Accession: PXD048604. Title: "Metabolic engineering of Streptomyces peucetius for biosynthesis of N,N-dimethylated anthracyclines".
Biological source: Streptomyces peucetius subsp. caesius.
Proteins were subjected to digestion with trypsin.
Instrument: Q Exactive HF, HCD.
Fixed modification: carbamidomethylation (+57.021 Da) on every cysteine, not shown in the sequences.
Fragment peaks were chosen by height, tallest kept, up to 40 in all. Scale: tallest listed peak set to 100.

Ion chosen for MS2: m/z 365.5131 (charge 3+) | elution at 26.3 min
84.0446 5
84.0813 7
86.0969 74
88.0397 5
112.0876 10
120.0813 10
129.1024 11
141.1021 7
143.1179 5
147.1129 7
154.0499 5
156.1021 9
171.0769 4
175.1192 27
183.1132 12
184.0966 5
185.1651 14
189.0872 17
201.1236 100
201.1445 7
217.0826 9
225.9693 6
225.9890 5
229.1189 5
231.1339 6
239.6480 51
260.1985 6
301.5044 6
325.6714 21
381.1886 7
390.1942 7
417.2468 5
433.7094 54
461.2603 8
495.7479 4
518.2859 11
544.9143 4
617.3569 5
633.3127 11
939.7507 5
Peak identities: 175.1192 -> y1 +R | 239.6480 -> y3^2 +FR | 325.6714 -> y5^2 +GD | 390.1942 -> y6^2 +E | 433.7094 -> y7^2 +S | 229.1189 -> b2 +DL | 461.2603 -> y3-NH3 | 231.1339 -> y3-NH3^2 | 633.3127 -> y5-NH3 | 381.1886 -> y6-H2O^2 | 88.0397 -> a1 | 201.1236 -> a2 | 189.0872 -> internal SE-CO | 217.0826 -> internal SE | 84.0446 -> imm. E-H2O | 86.0969 -> imm. L/I | 112.0876 -> imm. R-NH3 | 120.0813 -> imm. F
Likeliest peptide: DLSEGDFRR
Posterior probability: 0.99
Mods: none | Calculated mass: 1093.5152 Da | Mass error: +2.0 ppm | Share of listed intensity explained: 74% | Bond coverage: 5 of 8 | Precursor neutral mass: 1093.517 Da | Residues whose order the peaks leave open: D1-L2, G5-D6, F7-R8